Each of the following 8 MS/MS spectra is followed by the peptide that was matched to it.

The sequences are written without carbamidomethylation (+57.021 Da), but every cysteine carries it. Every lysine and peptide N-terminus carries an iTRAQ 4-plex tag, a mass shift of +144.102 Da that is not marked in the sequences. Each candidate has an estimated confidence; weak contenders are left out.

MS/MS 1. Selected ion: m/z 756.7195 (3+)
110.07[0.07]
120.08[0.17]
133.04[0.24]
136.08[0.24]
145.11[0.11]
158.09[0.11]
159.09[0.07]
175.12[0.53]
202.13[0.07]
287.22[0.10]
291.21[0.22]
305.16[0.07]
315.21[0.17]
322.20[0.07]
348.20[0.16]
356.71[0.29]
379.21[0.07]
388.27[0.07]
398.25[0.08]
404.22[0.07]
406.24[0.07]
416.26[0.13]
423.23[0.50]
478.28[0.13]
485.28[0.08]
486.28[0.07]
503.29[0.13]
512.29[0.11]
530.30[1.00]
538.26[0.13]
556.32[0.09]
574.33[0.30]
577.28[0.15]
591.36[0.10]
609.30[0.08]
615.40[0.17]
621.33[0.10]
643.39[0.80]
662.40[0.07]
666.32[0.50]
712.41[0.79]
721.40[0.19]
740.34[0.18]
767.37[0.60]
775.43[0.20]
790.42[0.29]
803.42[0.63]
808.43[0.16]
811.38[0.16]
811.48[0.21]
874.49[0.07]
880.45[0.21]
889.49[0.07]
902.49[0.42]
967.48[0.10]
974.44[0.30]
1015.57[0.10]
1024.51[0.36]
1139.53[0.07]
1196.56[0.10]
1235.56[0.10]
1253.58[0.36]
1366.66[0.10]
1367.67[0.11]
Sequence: GITNLCVIGGDGSLTGADTFR (99%)
Modifications: only the fixed ones
Chemical formula: C93[13C]3H158N27[15N]O33S
Error: +1.3 ppm
Backbone bonds with an ion: 19 of 20
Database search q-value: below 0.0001
What each peak is: imm F at 120.08, imm C(cam) at 133.04, cleaved tag at 145.11, y1-NH3 at 158.09, y1 at 175.12, b1 at 202.13, a2 at 287.22, y2-NH3 at 305.16, b2 at 315.21, a3 at 388.27, b3-H2O at 398.25, b3 at 416.26, y3 at 423.23, b4-H2O at 512.29, b4 at 530.30, y4 at 538.26, y5 at 609.30, a5 at 615.40, b5 at 643.39, y6 at 666.32, y7 at 767.37, a6 at 775.43, b6 at 803.42, a7 at 874.49, y8 at 880.45, b7 at 902.49, y9 at 967.48, b8 at 1015.57, y10 at 1024.51, y11 at 1139.53, y12 at 1196.56, y13-H2O at 1235.56, y13 at 1253.58, y14 at 1366.66, y14 isotope at 1367.67

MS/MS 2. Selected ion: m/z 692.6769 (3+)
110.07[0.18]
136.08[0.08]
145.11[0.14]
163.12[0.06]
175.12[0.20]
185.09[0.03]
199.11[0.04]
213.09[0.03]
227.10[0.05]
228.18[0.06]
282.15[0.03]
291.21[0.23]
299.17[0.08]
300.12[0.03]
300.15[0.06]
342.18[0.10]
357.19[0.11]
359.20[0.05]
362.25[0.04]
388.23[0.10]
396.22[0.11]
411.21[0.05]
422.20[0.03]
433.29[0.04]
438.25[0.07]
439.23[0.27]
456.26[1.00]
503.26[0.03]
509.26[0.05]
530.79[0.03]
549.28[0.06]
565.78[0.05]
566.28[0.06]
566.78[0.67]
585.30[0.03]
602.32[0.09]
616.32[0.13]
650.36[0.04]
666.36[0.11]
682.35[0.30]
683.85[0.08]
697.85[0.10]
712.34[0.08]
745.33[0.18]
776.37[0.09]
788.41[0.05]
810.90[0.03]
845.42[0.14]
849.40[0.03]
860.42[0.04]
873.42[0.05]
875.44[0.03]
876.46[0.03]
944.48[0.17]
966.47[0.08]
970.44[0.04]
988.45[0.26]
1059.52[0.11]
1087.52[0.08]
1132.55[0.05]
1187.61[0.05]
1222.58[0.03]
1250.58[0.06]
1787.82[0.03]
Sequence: PDSWDKDVYPEPPSR (99%)
Modifications: only the fixed ones
Chemical formula: C88[13C]6H138N22[15N]2O29
Error: -5.5 ppm
Backbone bonds with an ion: 10 of 14
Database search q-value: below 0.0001
What each peak is: imm Y at 136.08, cleaved tag at 145.11, y1 at 175.12, int. PS at 185.09, int. PE-CO at 199.11, int. PE at 227.10, int. PPS at 282.15, y3-NH3 at 342.18, b2 at 357.19, y3 at 359.20, int. DK at 388.23, y4-H2O at 438.25, y4-NH3 at 439.23, y4 at 456.26, int. DKD at 503.26, b6^2 at 509.26, b7^2 at 566.78, y5 at 585.30, b8^2 at 616.32, int. KDVY at 650.36, y10^2 at 666.36, y6 at 682.35, b9^2 at 697.85, b5 at 745.33, b11^2 at 810.90, y7 at 845.42, y13^2 at 860.42, y8 at 944.48, y9 at 1059.52, b7 at 1132.55

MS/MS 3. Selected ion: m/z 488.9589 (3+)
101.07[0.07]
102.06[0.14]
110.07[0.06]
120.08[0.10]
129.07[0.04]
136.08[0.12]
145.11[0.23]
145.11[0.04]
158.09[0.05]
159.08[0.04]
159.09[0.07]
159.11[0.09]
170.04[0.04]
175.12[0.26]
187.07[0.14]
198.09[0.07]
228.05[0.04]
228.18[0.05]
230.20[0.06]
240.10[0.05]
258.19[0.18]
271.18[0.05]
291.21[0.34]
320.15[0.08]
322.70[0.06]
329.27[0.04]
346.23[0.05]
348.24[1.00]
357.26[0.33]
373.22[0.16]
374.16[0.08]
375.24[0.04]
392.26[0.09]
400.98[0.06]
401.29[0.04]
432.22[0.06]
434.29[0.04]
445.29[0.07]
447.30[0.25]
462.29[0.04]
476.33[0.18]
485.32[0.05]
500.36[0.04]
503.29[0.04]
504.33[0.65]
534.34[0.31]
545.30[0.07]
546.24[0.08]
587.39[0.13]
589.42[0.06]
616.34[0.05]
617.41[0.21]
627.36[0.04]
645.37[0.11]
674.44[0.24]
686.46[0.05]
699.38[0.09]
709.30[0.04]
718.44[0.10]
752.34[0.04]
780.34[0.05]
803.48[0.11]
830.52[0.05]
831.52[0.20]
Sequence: LVFLGEQSVGK (99%)
Modifications: only the fixed ones
Chemical formula: C62[13C]6H113N15[15N]2O18
Error: -2.9 ppm
Backbone bonds with an ion: 10 of 10
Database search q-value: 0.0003
What each peak is: imm Q at 101.07, imm E at 102.06, imm F at 120.08, cleaved tag at 145.11, int. GE-CO at 159.08, int. GE at 187.07, a1 at 230.20, b1 at 258.19, y1 at 291.21, y5-H2O^2 at 322.70, a2 at 329.27, y2 at 348.24, b2 at 357.26, y3 at 447.30, a3 at 476.33, b3 at 504.33, y4 at 534.34, a4 at 589.42, b4 at 617.41, y5-NH3 at 645.37, b5 at 674.44, b6 at 803.48

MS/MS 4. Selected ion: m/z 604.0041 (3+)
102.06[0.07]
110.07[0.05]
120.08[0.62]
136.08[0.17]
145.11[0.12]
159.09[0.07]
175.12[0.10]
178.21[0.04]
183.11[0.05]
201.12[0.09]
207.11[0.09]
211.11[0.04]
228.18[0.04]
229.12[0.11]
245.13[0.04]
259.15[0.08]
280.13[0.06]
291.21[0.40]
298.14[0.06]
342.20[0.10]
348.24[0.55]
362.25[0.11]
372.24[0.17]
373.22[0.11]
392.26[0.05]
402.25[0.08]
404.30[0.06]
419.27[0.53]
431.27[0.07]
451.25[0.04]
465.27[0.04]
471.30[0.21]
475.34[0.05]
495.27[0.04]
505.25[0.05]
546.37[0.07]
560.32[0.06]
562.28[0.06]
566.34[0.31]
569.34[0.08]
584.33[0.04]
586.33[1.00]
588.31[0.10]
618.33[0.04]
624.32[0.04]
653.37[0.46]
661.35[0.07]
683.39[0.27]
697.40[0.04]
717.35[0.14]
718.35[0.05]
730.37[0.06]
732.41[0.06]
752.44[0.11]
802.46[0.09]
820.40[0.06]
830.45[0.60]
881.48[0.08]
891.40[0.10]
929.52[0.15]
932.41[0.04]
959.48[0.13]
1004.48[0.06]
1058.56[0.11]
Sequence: NLVDPFVEVSFAGK (99%)
Modifications: only the fixed ones
Chemical formula: C79[13C]6H132N18[15N]2O23
Error: -0.6 ppm
Backbone bonds with an ion: 13 of 13
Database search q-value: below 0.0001
What each peak is: imm E at 102.06, imm F at 120.08, cleaved tag at 145.11, int. VE-CO at 201.12, int. VE-H2O at 211.11, int. VE at 229.12, int. PF at 245.13, b1 at 259.15, y1 at 291.21, y2 at 348.24, b2 at 372.24, y3-NH3 at 402.25, y3 at 419.27, b3 at 471.30, y4 at 566.34, b4 at 586.33, y5 at 653.37, y11-H2O^2 at 661.35, b5 at 683.39, y6 at 752.44, a6 at 802.46, b6 at 830.45, y7 at 881.48, b7 at 929.52, b8 at 1058.56

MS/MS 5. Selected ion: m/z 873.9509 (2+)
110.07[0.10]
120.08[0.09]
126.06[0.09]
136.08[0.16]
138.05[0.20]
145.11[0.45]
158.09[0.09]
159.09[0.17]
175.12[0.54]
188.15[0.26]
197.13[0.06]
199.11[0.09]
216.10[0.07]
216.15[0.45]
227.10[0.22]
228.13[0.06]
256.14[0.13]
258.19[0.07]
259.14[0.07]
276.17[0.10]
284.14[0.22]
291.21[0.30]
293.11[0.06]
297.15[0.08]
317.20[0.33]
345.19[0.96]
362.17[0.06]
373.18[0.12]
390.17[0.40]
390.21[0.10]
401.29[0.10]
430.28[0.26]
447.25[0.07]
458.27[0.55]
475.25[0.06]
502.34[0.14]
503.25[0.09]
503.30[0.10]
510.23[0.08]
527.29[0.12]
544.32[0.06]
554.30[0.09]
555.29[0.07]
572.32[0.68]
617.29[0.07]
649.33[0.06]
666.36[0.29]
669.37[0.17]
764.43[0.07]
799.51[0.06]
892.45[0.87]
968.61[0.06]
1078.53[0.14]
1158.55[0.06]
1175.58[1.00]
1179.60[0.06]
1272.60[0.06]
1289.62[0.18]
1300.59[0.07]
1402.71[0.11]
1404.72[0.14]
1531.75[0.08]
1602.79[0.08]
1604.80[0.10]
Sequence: AELNPWPEYINTR (99%)
Modifications: only the fixed ones
Chemical formula: C77[13C]3H119N20[15N]O23
Error: +0.8 ppm
Backbone bonds with an ion: 11 of 12
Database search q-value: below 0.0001
What each peak is: imm Y at 136.08, cleaved tag at 145.11, y1-NH3 at 158.09, imm W at 159.09, y1 at 175.12, a1 at 188.15, int. PE-CO at 199.11, int. NT at 216.10, b1 at 216.15, int. PE at 227.10, int. LN at 228.13, int. PW-CO at 256.14, y2-NH3 at 259.14, y2 at 276.17, int. PW at 284.14, int. EY at 293.11, a2 at 317.20, b2 at 345.19, y3-NH3 at 373.18, int. PEY at 390.17, y3 at 390.21, a3 at 430.28, b3 at 458.27, int. PEYI at 503.25, y4 at 503.30, int. PWPE at 510.23, a4 at 544.32, b4-H2O at 554.30, b4-NH3 at 555.29, b4 at 572.32, int. PEYIN at 617.29, y5-NH3 at 649.33, y5 at 666.36, b5 at 669.37, y7 at 892.45, y8 at 1078.53, y9-NH3 at 1158.55, y9 at 1175.58, y10-NH3 at 1272.60, y10 at 1289.62, y11 at 1402.71, y12 at 1531.75

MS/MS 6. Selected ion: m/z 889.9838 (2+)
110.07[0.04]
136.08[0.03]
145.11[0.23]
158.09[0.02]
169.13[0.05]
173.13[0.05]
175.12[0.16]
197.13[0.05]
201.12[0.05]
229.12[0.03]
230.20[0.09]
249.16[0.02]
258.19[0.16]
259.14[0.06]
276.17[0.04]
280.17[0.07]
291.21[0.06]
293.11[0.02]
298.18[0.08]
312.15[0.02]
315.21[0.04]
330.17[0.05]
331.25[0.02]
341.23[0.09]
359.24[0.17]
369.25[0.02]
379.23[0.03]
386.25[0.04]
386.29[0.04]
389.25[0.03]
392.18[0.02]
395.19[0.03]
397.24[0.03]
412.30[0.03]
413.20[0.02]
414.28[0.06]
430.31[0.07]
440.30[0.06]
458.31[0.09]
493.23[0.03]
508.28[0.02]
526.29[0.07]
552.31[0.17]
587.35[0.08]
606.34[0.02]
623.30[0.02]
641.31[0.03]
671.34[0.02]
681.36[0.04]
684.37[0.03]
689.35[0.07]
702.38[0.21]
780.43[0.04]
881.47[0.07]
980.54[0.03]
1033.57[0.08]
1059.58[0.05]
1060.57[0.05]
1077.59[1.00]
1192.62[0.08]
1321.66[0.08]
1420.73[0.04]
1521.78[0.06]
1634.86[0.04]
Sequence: LTVEDPVTVEYITR (99%)
Modifications: only the fixed ones
Chemical formula: C77[13C]3H131N18[15N]O26
Error: -3.0 ppm
Backbone bonds with an ion: 13 of 13
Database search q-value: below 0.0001
What each peak is: imm Y at 136.08, cleaved tag at 145.11, y1-NH3 at 158.09, int. PV-CO at 169.13, int. TV-CO at 173.13, y1 at 175.12, int. PV at 197.13, int. TV at 201.12, int. VE at 229.12, a1 at 230.20, b1 at 258.19, y2-NH3 at 259.14, y2 at 276.17, int. PVT-H2O at 280.17, int. EY at 293.11, int. PVT at 298.18, int. DPV at 312.15, int. TVE at 330.17, a2 at 331.25, b2-H2O at 341.23, b2 at 359.24, y3 at 389.25, int. VEY at 392.18, int. PVTV at 397.24, int. DPVT at 413.20, a3 at 430.31, b3-H2O at 440.30, b3 at 458.31, int. TVEY at 493.23, int. PVTVE at 526.29, y4 at 552.31, b4 at 587.35, y5 at 681.36, b5-H2O at 684.37, int. PVTVEY at 689.35, b5 at 702.38, y6 at 780.43, y7 at 881.47, y8 at 980.54, y9-H2O at 1059.58, y9-NH3 at 1060.57, y9 at 1077.59, y10 at 1192.62, y11 at 1321.66, y12 at 1420.73, y13 at 1521.78

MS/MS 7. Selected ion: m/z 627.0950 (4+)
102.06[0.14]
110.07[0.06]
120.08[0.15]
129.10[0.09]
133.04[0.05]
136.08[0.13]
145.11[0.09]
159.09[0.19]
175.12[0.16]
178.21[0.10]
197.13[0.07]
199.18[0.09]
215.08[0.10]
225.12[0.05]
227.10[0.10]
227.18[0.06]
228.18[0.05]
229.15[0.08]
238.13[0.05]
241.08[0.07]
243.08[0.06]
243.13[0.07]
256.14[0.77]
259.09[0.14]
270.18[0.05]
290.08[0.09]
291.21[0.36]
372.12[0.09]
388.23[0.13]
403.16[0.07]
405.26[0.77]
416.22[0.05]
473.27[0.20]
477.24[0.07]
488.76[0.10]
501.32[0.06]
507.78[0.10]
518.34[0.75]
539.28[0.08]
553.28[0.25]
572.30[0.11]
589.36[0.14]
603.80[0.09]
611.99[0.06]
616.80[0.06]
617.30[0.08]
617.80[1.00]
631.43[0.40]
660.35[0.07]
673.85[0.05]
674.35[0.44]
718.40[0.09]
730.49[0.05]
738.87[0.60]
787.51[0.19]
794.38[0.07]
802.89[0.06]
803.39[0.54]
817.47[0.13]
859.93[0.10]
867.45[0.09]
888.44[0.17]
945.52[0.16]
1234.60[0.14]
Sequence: KGDEVQCEIEELGVIINK (99%)
Modifications: only the fixed ones
Chemical formula: C100[13C]9H185N26[15N]3O35S
Error: -0.5 ppm
Backbone bonds with an ion: 15 of 17
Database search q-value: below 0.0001
What each peak is: imm E at 102.06, imm C(cam) at 133.04, cleaved tag at 145.11, int. II-CO at 199.18, int. EI-H2O at 225.12, int. II at 227.18, b2-NH3^2 at 229.15, int. EE-H2O at 241.08, int. EI at 243.13, int. EE at 259.09, int. LGV at 270.18, int. CE at 290.08, y1 at 291.21, y2-NH3 at 388.23, int. CEI at 403.16, y2 at 405.26, b6^2 at 473.27, y3-NH3 at 501.32, y3 at 518.34, b7^2 at 553.28, b3 at 589.36, b8^2 at 617.80, y4 at 631.43, b9^2 at 674.35, b4 at 718.40, y5 at 730.49, b10^2 at 738.87, y6 at 787.51, b11-H2O^2 at 794.38, b11^2 at 803.39, b5 at 817.47, b12^2 at 859.93, b13^2 at 888.44, b6 at 945.52, b8 at 1234.60

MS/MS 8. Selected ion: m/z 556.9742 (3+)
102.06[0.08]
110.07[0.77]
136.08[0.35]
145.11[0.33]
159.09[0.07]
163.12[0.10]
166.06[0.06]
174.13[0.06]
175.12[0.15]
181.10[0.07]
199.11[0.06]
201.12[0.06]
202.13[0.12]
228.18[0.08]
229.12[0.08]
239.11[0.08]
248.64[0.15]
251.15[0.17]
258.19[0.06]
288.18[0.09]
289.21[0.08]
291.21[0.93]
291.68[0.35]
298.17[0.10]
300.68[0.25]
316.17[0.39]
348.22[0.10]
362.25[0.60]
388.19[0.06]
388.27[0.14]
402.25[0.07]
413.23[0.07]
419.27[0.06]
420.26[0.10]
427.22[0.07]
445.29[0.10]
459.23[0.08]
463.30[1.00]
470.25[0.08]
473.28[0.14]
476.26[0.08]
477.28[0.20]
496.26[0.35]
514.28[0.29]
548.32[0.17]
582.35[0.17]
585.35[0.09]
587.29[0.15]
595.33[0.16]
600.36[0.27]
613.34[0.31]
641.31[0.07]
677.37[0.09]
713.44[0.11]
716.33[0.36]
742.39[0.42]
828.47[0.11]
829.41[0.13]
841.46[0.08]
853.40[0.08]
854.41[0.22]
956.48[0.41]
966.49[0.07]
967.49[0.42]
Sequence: GNPTVEVDLHTAK (99%)
Modifications: only the fixed ones
Chemical formula: C67[13C]6H121N19[15N]2O23
Error: -4.7 ppm
Backbone bonds with an ion: 12 of 12
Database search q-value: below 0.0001
What each peak is: imm E at 102.06, imm H at 110.07, cleaved tag at 145.11, a1 at 174.13, int. PT-H2O at 181.10, int. PT at 199.11, int. TV at 201.12, b1 at 202.13, int. VE at 229.12, int. HT at 239.11, int. LH at 251.15, a2 at 288.18, y1 at 291.21, y4-H2O^2 at 291.68, y4^2 at 300.68, b2 at 316.17, y5-H2O^2 at 348.22, y2 at 362.25, b3 at 413.23, int. PTVE at 427.22, y3-H2O at 445.29, y3 at 463.30, b4-H2O at 496.26, b4 at 514.28, y4-H2O at 582.35, a5 at 585.35, b5-H2O at 595.33, y4 at 600.36, b5 at 613.34, int. PTVEVD at 641.31, y5 at 713.44, b6 at 742.39, y6 at 828.47, b7 at 841.46, b8 at 956.48

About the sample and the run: Taxonomy: Mus musculus. Sample conditions: material: sperm; itraq mix: Cmtm4 knockout and wild type. Digestion of the proteins employed trypsin. MS used: Q Exactive.